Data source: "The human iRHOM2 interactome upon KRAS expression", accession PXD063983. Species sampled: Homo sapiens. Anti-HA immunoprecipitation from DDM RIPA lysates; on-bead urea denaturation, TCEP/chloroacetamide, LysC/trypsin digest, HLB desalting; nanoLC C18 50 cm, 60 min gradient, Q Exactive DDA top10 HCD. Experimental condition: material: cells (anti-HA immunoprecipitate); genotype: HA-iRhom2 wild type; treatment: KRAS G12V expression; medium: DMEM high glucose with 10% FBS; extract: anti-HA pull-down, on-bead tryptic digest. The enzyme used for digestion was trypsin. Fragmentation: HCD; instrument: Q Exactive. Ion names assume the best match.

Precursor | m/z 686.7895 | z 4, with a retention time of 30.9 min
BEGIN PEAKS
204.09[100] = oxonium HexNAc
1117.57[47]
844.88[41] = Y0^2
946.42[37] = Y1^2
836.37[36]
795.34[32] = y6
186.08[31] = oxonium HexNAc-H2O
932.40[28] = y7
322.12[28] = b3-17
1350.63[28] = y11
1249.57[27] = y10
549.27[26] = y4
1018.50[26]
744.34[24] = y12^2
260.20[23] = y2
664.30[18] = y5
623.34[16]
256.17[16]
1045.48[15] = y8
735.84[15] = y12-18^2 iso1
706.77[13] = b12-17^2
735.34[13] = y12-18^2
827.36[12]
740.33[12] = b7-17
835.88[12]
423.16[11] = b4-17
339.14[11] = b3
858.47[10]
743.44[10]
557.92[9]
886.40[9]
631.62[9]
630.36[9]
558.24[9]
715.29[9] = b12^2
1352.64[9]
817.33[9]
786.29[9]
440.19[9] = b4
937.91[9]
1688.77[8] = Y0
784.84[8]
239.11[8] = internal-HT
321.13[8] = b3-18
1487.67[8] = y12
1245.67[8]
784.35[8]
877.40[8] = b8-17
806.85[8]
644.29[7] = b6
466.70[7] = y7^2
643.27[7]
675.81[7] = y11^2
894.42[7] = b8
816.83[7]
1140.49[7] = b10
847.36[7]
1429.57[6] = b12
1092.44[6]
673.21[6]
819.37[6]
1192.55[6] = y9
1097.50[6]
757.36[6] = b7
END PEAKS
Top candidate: SN(+1054.37)HTGFLHMDC(+57.02)EIK with an M+1 precursor (0.90)
Elemental formula: C111H175N23O53S2 | Calculated monoisotopic mass: 2742.1147 Da | Matched intensity: 65% | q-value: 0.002 | Protein match: Inactive rhomboid protein 2 (RHBDF2, Q6PJF5) | Location: 583-596 | Organism: Homo sapiens | Observed mass: 2743.129 Da (M+1 peak)